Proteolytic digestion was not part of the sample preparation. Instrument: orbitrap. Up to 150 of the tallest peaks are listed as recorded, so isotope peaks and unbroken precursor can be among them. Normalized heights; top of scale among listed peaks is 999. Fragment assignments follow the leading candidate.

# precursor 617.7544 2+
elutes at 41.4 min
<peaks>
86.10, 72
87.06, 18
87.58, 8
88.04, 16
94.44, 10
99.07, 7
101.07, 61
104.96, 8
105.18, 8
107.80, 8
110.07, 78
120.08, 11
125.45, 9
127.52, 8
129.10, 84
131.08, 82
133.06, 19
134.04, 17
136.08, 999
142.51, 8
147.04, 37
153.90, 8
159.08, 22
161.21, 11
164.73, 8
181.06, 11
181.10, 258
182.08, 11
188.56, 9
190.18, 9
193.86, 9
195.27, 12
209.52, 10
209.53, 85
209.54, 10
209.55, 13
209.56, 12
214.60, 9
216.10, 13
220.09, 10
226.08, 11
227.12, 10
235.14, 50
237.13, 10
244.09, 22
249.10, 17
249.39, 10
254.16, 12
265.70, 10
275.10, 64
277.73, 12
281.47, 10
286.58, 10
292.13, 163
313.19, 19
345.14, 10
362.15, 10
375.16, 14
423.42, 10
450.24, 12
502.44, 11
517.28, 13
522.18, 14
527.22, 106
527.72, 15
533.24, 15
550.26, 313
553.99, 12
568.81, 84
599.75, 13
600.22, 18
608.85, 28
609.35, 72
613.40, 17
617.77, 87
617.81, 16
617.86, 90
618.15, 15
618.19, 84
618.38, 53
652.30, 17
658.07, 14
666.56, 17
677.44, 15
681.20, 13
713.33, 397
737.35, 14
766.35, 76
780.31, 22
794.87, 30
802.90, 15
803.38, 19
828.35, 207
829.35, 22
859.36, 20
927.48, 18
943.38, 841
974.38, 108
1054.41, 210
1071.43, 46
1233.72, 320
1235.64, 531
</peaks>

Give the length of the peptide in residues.
Residues: 9.

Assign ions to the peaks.
y1 182.08
y4 550.26
y5 713.33
y6 828.35
y7 943.38
y8 1071.43
b2 292.13
b4 522.18
b8++ 527.22
y4-NH3 533.24
y8-NH3 1054.41
b2-NH3 275.10
internal QD-CO 216.10
internal QD 244.09
internal PR 254.16
D immonium 88.04
Q immonium 101.07
Y immonium 136.08
b8++ iso1 527.72
y6 iso1 829.35

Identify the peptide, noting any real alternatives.
YQDDYPRDY (99%)

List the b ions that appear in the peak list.
b2, b4 and b8.

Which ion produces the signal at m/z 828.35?
m/z 828.35 = y6; the last 6 residues (DYPRDY), charge 1+.

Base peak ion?
The annotation at m/z 136.08 is Y immonium, which stands for the immonium ion of tyrosine.